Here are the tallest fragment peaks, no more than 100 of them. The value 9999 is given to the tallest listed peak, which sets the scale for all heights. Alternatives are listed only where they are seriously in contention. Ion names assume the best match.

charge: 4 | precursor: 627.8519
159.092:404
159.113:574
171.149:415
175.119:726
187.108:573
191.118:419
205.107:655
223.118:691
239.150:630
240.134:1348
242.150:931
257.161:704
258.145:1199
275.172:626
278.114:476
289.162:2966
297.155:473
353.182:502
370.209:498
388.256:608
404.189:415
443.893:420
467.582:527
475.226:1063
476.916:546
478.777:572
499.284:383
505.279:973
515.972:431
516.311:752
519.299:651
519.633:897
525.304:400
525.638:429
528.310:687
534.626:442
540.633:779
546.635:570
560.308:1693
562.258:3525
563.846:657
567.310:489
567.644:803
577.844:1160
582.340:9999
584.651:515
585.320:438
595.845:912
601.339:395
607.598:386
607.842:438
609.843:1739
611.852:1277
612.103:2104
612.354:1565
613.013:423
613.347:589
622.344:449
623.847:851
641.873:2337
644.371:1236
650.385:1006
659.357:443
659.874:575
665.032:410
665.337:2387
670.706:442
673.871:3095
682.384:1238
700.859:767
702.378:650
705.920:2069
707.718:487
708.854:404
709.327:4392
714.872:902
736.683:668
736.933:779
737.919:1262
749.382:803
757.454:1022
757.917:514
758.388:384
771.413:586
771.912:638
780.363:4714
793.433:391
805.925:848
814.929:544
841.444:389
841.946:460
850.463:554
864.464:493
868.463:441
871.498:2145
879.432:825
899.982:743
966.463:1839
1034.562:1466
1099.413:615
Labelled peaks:
ion	m/z
b11^2	673.871
y7	871.498
p-CH4SO^4 isotope	612.103
b10^2	609.843
b9^2	560.308
p-CH4SO^4 2nd isotope	612.354
y8	1034.562
p-CH4SO^4	611.852
b12^2	737.919
b5	644.371
y2-NH3	258.145
b6	757.454
y4	516.311
y2-H2O	257.161
y2	275.172
y3	388.256
b8^2	478.777
b13^3	546.635
b14^3	584.651
internal LQQ	370.209
b17^3	707.718
b15^3	622.344
b16^3	665.032
y4-NH3	499.284
Leading candidate: AM(ox)RRLIQAYVQKYNLQQLQK
Reliability: confident, 99%
Runners-up: none close
Mods: oxidation on M2
Elemental formula: C111H186N34O30S
Calculated monoisotopic mass: 2507.3795 Da
Precursor error: -0.4 ppm
Explained intensity: 26%
Backbone bonds with an ion: 13 of 19
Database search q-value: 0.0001
Precursor neutral mass: 2507.378 Da
Order taken from the database: A1-L5, Q7-A8, Q19-K20
Probable co-eluting peptide: TTRRFEGHTKDVLSVAFSADNR/4 at m/z 627.57, with y1 175.119, y2 289.162, y3 404.189, y4 475.226, y5 562.258, y6 709.327, y7 780.363, y8 879.432, y9 966.463

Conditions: Biological source: Drosophila melanogaster. Protease used: trypsin. Setup: Orbitrap Eclipse, HCD.